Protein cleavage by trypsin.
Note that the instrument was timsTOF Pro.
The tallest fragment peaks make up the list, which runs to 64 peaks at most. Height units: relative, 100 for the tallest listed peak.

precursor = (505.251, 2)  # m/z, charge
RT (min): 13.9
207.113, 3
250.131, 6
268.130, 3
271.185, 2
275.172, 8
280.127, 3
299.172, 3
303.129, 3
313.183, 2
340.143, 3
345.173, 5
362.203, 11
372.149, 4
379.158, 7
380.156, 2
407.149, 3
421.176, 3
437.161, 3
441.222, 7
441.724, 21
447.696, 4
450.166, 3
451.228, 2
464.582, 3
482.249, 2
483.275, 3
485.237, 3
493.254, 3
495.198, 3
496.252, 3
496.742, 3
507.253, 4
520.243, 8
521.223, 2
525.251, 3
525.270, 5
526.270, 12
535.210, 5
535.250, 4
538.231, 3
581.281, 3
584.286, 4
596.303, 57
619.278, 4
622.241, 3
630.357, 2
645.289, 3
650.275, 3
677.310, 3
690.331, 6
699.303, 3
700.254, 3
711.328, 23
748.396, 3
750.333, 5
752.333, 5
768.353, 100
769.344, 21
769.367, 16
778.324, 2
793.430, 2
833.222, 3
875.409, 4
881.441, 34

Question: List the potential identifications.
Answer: GAIGDAYSQK (99%)

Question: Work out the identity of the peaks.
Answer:
m/z 275.172: y2
m/z 299.172: b4
m/z 345.173: y3-NH3
m/z 362.203: y3
m/z 441.222: y8++
m/z 485.237: b6
m/z 496.252: precursor-H2O++
m/z 496.742: precursor-NH3++
m/z 507.253: y4-H2O
m/z 525.270: y4
m/z 596.303: y5
m/z 711.328: y6
m/z 750.333: y7-H2O
m/z 768.353: y7
m/z 881.441: y8

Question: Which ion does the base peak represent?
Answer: That peak, m/z 768.353, is y7: the last 7 residues (GDAYSQK), charge 1+.